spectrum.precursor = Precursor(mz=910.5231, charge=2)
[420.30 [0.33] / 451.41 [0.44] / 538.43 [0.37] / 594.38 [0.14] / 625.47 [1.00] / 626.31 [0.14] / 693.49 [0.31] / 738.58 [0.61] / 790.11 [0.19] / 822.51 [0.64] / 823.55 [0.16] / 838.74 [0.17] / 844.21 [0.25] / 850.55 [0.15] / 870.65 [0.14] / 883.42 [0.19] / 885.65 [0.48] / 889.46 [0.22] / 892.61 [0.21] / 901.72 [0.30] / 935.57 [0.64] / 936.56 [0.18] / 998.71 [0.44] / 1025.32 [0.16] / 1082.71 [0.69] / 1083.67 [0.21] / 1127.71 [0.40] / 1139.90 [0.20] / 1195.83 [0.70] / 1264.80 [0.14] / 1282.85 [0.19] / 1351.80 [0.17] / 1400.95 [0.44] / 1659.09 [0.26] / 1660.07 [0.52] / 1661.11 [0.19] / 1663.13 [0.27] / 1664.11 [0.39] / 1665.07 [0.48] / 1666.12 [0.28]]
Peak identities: 420.30: b1+ | 451.41: y1+ | 538.43: y2+ | 594.38: b3+ | 625.47: y3+ | 626.31: y3+ 13C | 693.49: b4+ | 738.58: y4+ | 822.51: b5+ | 823.55: b5+ 13C | 885.65: y5+ | 901.72: precursor-H2O++ | 935.57: b6+ | 936.56: b6+ 13C | 998.71: y6+ | 1082.71: b7+ | 1083.67: b7+ 13C | 1127.71: y7+ | 1195.83: b8+ | 1264.80: b9-H2O+ | 1282.85: b9+ | 1351.80: b10-H2O+ | 1400.95: y10+
Match: (tmtpro)-DSSVELFLSSK(tmtpro) 99%
Mods: a TMTpro tag on the N-terminus and a TMTpro tag on K11
Mass error: +5.1 ppm
Bond coverage: 9 of 10
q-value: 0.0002
Measured neutral mass: 1819.032 Da
Residues whose order the peaks leave open: none

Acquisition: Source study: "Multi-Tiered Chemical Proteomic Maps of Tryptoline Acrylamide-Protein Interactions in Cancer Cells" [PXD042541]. The sample was taken from Homo sapiens. Experimental condition: strain: Ramos; material: cells. The protease used was trypsin. How were the ions fragmented? By CID. Expect fragment mass errors of up to 0.5 m/z.